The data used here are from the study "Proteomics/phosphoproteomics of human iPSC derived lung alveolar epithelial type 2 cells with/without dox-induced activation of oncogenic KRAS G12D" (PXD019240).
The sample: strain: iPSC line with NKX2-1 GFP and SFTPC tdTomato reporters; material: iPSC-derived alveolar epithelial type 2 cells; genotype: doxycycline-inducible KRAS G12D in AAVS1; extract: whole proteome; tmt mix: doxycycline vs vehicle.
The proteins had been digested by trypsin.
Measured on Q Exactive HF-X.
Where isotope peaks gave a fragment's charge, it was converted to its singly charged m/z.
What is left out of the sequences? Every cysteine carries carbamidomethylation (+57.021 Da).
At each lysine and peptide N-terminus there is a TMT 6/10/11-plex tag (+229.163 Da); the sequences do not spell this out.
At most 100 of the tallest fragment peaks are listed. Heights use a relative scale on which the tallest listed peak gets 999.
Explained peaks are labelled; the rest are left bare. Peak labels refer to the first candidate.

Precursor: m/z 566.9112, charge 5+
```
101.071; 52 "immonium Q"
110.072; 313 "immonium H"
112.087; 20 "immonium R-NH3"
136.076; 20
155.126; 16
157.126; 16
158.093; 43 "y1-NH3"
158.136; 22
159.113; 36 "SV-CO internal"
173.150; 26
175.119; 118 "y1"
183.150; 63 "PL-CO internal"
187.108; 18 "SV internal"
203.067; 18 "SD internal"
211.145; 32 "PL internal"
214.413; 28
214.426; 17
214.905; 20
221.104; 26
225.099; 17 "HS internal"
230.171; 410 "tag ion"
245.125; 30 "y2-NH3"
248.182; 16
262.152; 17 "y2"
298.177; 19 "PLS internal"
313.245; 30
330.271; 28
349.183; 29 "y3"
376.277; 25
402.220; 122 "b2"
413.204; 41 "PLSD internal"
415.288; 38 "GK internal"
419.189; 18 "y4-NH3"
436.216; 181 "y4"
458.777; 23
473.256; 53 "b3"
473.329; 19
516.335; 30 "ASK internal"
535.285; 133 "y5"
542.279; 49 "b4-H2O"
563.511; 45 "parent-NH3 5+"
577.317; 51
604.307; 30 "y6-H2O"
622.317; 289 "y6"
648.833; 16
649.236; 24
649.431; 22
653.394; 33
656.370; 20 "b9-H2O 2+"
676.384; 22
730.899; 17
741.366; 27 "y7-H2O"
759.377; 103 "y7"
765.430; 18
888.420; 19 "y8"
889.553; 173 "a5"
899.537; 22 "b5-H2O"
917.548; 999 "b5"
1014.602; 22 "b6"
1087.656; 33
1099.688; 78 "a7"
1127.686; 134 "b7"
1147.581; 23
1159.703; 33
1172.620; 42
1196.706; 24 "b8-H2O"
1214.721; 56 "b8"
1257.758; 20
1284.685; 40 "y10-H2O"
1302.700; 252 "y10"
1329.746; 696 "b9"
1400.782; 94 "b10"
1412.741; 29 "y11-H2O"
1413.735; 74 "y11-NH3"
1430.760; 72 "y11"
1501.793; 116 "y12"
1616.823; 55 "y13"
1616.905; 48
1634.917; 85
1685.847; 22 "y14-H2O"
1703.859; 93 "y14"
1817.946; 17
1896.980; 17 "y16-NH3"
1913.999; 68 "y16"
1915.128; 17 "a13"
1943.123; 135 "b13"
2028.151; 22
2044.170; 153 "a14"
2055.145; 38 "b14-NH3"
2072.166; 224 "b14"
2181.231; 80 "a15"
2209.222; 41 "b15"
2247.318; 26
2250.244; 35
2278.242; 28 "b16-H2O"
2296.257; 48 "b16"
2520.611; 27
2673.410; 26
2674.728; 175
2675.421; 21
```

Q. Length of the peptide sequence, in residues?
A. It contains 21 residues.

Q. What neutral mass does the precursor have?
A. With 1.00728 as the proton mass, (m/z − 1.00728) × 5 = 2829.520 Da.

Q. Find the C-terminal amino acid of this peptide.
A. Arginine (R).

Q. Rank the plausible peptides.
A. GDASKPLSDAQGKEHSVSSSR - 0.99

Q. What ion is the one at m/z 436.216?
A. That's y4 at m/z 436.216, in other words the last 4 residues (SSSR), charge 1+.

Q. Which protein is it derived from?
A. Zinc finger protein 830 (ZNF830, Q96NB3), residues 178 to 198.